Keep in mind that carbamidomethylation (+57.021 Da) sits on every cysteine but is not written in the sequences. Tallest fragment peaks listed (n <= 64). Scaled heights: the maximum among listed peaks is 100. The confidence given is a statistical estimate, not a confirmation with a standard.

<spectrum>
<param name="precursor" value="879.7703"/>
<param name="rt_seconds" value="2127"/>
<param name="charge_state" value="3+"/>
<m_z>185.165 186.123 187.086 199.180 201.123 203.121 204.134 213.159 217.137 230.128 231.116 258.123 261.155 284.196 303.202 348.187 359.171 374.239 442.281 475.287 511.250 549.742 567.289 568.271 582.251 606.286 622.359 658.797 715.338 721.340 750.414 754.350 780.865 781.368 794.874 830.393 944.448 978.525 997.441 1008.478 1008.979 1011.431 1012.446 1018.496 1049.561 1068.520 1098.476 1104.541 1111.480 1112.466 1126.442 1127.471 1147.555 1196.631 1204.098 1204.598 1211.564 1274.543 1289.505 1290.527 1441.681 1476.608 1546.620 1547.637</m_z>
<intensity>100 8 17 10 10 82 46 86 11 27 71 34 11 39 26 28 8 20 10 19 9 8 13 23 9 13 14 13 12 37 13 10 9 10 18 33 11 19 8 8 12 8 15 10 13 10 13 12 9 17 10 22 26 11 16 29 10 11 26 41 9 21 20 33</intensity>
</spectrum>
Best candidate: VMISATHSRDDLDFAVEQFTAVGK - confident
Theoretical neutral mass: 2636.2905 Da; Bond coverage: 12 of 23; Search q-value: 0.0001; Observed mass: 2636.289 Da; Residues the ladder does not order: V1-M2, S4-A5, T6-D13, V16-E17, G23-K24
Peak annotations:
186.123,y2-H2O
203.121,a2
204.134,y2
231.116,b2
303.202,y3
374.239,y4
475.287,y5
622.359,y6
721.340,b13^2+
750.414,y7
794.874,b14^2+
830.393,b15^2+
944.448,b17^2+
978.525,y9
1008.478,b18^2+
1008.979,b18^2+ iso1
1049.561,y10
1068.520,y19^2+
1147.555,y21^2+
1196.631,y11
1204.098,y22^2+
1204.598,y22^2+ iso1
1441.681,b13

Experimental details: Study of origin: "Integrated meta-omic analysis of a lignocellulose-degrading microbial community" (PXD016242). Experimental condition: organism: SEM1b microbial consortium (Ruminiclostridium thermocellum, Coprothermobacter proteolyticus, Methanothermobacter thermautotrophicus and others); material: cells from culture; medium: spruce cellulose medium; time: 13 h. Protease for the digest: trypsin. Recorded with HCD fragmentation (instrument: Q Exactive).